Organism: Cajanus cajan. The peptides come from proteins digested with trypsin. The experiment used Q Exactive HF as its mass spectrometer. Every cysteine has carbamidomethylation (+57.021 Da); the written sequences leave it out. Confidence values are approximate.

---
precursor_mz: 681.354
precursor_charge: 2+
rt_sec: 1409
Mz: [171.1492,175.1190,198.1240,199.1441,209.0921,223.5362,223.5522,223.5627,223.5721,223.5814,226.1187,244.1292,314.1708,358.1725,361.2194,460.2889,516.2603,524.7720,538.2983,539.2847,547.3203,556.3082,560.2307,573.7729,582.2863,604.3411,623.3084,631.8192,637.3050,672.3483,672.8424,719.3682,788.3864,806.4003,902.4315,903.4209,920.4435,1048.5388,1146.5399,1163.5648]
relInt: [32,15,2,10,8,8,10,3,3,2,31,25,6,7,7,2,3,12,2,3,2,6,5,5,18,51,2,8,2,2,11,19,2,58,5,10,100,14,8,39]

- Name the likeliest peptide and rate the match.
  {"VVDKNSDGSVSVR": "99%"}

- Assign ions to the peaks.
  920.4435: y9
806.4003: y8
604.3411: y6
1163.5648: y11
171.1492: a2
244.1292: internal DK
719.3682: y7
582.2863: y11^2
175.1190: y1
1048.5388: y10
524.7720: y10^2
672.8424: precursor-NH3^2
903.4209: y9-NH3
199.1441: b2
1146.5399: y11-NH3
631.8192: y12^2
361.2194: y3
358.1725: internal DKN
314.1708: b3
556.3082: b5
573.7729: y11-NH3^2
539.2847: b5-NH3
516.2603: y10-NH3^2
788.3864: y8-H2O
623.3084: y12-NH3^2
538.2983: b5-H2O
547.3203: y5
460.2889: y4
672.3483: precursor-H2O^2